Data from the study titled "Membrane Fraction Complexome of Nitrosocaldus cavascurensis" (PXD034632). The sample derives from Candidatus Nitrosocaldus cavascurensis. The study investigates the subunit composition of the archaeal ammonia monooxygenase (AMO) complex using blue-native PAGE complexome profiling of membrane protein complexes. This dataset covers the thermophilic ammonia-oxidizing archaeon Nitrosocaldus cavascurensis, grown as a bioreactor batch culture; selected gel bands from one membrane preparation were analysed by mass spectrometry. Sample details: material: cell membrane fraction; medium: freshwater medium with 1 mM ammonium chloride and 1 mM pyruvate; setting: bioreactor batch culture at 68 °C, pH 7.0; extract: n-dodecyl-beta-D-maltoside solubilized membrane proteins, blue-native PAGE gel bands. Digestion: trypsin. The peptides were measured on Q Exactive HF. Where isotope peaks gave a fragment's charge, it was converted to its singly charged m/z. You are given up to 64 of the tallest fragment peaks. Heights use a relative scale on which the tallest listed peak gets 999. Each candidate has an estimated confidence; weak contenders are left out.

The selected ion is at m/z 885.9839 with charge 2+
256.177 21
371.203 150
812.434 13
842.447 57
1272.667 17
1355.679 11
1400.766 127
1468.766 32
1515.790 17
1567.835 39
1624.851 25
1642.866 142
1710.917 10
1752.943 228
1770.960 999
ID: RVDGERPANFNVLVGK - 0.90
Chemical formula: C77H127N25O23
Precursor error: -0.2 ppm
Bonds covered: 6 of 15
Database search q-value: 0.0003
Source protein: NADH-quinone oxidoreductase subunit B (NCAV_0265, A0A2K5APA0)
Protein's organism: Candidatus Nitrosocaldus
Precursor neutral mass: 1769.953 Da
Peaks accounted for: 1770.960 -> prec, 371.203 -> b3, 1400.766 -> y13, 1567.835 -> b14, 1468.766 -> b13, 1624.851 -> b15, 256.177 -> b2, 1515.790 -> y14, 1355.679 -> b12